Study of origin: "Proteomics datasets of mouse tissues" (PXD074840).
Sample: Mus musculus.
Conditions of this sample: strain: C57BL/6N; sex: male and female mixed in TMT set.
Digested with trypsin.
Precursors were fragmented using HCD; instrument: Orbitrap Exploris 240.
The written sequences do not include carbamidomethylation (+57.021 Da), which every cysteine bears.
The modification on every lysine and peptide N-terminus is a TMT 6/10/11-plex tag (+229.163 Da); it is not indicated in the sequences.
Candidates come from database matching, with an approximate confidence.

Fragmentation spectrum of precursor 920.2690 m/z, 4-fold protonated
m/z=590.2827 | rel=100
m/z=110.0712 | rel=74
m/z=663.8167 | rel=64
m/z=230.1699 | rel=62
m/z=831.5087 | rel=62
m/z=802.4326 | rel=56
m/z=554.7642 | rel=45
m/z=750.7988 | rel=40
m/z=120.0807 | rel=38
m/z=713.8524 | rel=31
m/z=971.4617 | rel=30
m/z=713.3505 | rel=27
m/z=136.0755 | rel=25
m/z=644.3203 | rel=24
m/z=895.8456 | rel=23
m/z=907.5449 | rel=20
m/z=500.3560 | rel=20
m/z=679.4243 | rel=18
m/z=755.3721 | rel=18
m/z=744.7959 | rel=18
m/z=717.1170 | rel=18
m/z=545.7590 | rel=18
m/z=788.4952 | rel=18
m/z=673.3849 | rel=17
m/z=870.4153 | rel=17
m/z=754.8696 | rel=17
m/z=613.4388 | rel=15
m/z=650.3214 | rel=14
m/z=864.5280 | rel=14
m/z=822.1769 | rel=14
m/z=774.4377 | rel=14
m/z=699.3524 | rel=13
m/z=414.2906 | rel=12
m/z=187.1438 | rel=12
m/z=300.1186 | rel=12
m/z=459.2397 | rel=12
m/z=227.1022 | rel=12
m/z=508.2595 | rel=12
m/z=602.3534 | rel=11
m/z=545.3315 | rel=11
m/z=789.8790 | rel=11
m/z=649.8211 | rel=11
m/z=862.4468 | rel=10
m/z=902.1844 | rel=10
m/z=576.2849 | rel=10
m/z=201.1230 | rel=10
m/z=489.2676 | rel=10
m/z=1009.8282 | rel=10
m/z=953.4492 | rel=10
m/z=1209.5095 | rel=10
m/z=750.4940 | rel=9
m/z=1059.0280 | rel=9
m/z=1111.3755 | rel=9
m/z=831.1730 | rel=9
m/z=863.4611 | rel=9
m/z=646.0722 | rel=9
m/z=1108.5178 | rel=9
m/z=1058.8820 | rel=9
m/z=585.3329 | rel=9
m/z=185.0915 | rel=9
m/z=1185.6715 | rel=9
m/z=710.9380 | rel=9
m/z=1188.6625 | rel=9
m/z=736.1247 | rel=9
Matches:
1) YDPSIGIYGLDFYVVLGRPGFSIADKK | about even
Peak identities: 710.94 is y9^2 | 545.33 is y11^3 | 1185.67 is y17^2 | 508.26 is b2 | 862.45 is b6 | 120.08 is Imm-F | 136.08 is Imm-Y | 230.17 is whole tag